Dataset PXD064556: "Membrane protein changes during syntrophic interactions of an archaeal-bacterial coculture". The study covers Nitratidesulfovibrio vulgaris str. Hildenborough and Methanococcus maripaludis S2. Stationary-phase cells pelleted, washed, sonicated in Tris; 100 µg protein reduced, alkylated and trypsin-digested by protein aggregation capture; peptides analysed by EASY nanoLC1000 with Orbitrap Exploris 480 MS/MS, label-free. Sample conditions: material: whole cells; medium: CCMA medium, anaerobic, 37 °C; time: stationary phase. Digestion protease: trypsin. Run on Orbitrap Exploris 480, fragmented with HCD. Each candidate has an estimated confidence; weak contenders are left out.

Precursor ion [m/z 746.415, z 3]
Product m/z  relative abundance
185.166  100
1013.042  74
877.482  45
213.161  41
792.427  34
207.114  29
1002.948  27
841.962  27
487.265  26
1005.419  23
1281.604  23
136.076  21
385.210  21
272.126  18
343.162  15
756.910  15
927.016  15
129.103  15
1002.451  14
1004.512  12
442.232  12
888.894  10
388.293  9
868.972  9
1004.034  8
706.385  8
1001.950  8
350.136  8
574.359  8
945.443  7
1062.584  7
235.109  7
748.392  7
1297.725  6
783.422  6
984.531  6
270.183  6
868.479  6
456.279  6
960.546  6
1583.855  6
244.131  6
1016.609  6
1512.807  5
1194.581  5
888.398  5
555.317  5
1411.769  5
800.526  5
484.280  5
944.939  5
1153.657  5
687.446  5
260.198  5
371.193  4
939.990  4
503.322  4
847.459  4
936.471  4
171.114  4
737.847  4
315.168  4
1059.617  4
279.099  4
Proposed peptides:
1. LVGDVAVATNGSHTDIIADKIK (very high)
Modifications: none
Monoisotopic mass: 2236.2063 Da
Share of listed intensity explained: 68%
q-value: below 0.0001
Taxon: Methanococcus maripaludis
Observed mass: 2236.223 Da
Residues the ladder does not order: G11-S12, T14-D15, I21-K22
Ion assignments: 129.103 is y1-H2O; 171.114 is internal VA; 185.166 is a2; 213.161 is b2; 244.131 is internal DK; 260.198 is y2; 270.183 is b3; 272.126 is internal VGD; 315.168 is internal ADK; 343.162 is internal GDVA; 371.193 is internal VGDV; 385.210 is b4; 388.293 is y3; 484.280 is b5; 503.322 is y4; 555.317 is b6; 574.359 is y5; 687.446 is y6; 706.385 is y13++; 748.392 is y14-NH3++; 756.910 is y14++; 783.422 is y15-H2O++; 792.427 is y15++; 800.526 is y7; 841.962 is y16++; 868.479 is y17-H2O++; 868.972 is y17-NH3++; 877.482 is y17++; 927.016 is y18++; 984.531 is y19++; 1004.034 is y20-H2O++; 1013.042 is y20++; 1016.609 is y9; 1062.584 is y21++; 1153.657 is y10; 1297.725 is y12; 1411.769 is y13; 1512.807 is y14; 1583.855 is y15